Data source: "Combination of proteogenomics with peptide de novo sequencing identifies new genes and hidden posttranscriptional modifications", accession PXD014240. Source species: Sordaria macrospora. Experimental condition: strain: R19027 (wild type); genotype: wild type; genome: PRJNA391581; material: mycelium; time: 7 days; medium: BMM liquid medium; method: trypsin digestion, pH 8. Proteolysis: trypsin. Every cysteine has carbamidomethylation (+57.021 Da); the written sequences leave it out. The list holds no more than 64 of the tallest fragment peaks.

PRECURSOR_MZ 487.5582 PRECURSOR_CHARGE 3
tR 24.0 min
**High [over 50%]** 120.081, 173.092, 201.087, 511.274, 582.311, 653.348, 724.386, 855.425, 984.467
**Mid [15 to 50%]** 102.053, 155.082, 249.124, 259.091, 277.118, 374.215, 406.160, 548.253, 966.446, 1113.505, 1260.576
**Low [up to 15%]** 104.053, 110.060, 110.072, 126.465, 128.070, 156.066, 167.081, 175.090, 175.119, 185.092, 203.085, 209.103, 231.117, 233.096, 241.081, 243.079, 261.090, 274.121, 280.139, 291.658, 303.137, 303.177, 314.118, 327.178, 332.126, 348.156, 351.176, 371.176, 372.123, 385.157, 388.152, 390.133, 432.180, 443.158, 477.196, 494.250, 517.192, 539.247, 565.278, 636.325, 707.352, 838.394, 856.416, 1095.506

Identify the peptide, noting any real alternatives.
AEFEEMAAAHAQR
Confidence in the match: 99%
Alternatives: none

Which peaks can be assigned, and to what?
* 724.386 = y7
* 173.092 = a2
* 120.081 = imm. F
* 855.425 = y8
* 653.348 = y6
* 984.467 = y9
* 582.311 = y5
* 511.274 = y4
* 201.087 = b2
* 249.124 = internal EF-CO
* 277.118 = internal EF
* 374.215 = y3
* 406.160 = internal EFE
* 1113.505 = y10
* 548.253 = y10-H2O^2
* 1260.576 = y11
* 259.091 = internal EE
* 372.123 = internal EEM-H2O
* 327.178 = y6^2
* 175.119 = y1
* 104.053 = imm. M
* 241.081 = internal EE-H2O
* 291.658 = y5^2
* 303.177 = y2
* 233.096 = internal EM-CO
* 261.090 = internal EM
* 314.118 = internal EMA-H2O
* 110.072 = imm. H
* 348.156 = b3
* 203.085 = internal MA
* 332.126 = internal EMA
* 390.133 = internal EEM
* 388.152 = internal EFE-H2O
* 175.090 = internal MA-CO
* 565.278 = y5-NH3
* 274.121 = internal MAA
* 838.394 = y8-NH3
* 494.250 = y4-NH3
* 209.103 = internal AH
* 280.139 = internal AAH
* 707.352 = y7-NH3
* 477.196 = b4
* 636.325 = y6-NH3
* 243.079 = internal EM-H2O
* 1095.506 = y10-H2O
* 351.176 = internal AAAH

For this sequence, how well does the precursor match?
Theoretical m/z = 487.5577, thus error = +0.9 ppm.

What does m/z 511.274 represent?
The identity of the m/z 511.274 peak is y4: the last 4 residues (HAQR), charge 1+.